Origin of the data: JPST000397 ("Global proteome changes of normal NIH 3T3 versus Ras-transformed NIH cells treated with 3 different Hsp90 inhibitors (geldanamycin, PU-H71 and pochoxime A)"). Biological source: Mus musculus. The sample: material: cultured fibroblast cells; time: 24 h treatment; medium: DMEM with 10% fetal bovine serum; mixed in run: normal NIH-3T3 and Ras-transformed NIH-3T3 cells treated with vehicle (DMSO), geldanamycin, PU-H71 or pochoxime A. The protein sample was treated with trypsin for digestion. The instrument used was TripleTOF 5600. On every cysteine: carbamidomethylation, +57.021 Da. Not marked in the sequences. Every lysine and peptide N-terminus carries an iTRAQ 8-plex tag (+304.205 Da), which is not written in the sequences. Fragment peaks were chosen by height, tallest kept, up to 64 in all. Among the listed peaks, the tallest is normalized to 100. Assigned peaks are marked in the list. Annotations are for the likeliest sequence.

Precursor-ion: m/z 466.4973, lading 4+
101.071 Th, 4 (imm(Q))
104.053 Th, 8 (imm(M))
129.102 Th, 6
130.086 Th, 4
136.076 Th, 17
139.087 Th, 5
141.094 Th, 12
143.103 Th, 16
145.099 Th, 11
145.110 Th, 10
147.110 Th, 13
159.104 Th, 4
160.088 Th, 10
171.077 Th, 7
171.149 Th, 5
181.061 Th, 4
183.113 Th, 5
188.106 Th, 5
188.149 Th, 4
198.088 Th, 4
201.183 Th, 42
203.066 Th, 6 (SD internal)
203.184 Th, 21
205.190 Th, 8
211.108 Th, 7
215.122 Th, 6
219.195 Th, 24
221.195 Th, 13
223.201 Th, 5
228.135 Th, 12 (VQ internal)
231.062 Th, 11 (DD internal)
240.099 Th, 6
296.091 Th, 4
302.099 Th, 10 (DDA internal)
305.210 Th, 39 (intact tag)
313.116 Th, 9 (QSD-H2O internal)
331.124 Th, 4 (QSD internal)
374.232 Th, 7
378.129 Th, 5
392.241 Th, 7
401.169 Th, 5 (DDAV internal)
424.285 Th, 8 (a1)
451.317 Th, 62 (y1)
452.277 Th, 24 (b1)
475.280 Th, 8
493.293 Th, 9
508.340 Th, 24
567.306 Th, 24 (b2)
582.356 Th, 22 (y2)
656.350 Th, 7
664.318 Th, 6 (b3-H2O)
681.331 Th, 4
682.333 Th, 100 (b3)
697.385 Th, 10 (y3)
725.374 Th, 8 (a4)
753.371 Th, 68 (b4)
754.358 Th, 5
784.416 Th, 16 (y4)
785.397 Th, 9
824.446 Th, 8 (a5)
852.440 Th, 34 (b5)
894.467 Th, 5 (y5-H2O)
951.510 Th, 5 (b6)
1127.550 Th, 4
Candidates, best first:
1. FDDAVVQSDMK (99%)
Modifications: only the fixed ones; Mass error: -5.6 ppm; Share of listed intensity explained: 58%; Protein match: Heat shock cognate 71 kDa protein (Hspa8, P63017); Order taken from the database: none